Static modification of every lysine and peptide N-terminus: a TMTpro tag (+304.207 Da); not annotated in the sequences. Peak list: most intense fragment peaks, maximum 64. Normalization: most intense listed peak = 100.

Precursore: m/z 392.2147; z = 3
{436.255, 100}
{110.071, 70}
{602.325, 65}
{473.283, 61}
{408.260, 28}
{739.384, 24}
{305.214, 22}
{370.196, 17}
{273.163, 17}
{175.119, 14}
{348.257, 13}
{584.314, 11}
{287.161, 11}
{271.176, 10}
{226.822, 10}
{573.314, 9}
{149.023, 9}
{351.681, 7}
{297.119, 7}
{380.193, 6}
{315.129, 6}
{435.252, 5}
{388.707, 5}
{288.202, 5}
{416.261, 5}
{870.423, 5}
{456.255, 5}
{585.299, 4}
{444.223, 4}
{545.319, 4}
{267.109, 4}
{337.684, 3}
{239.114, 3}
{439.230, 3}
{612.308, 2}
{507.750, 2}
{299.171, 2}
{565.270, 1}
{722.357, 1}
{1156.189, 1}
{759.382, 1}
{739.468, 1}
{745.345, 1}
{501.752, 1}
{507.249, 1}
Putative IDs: {"MHEGQIR": "65%", "MHEGQLR": "35%"}
These differ only by I and L, which have the same mass.
Measured neutral mass: 1173.622 Da
Fragment ions for the first candidate:
  110.071 H immonium
  175.119 y1
  239.114 HE-CO internal
  267.109 HE internal
  271.176 y2-NH3
  287.161 b2^2
  288.202 y2
  297.119 EGQ-H2O internal
  299.171 GQI internal
  305.214 whole tag
  315.129 EGQ internal
  351.681 b3^2
  370.196 y6^2
  380.193 b4^2
  408.260 a1
  416.261 y3
  436.255 b1
  444.223 b5^2
  456.255 y4-NH3
  473.283 y4
  545.319 a2
  573.314 b2
  584.314 y5-H2O
  585.299 y5-NH3
  602.325 y5
  722.357 y6-NH3
  739.384 y6
  759.382 b4

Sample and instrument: Sample source (organism): Bdellovibrio bacteriovorus HD100. Recorded for this sample: strain: HD100 and K-12 MG1655; material: cell pellet; genotype: wild type; medium: Ca/HEPES buffer. The sample was digested using trypsin. What were the spectra measured on? Orbitrap Fusion Lumos.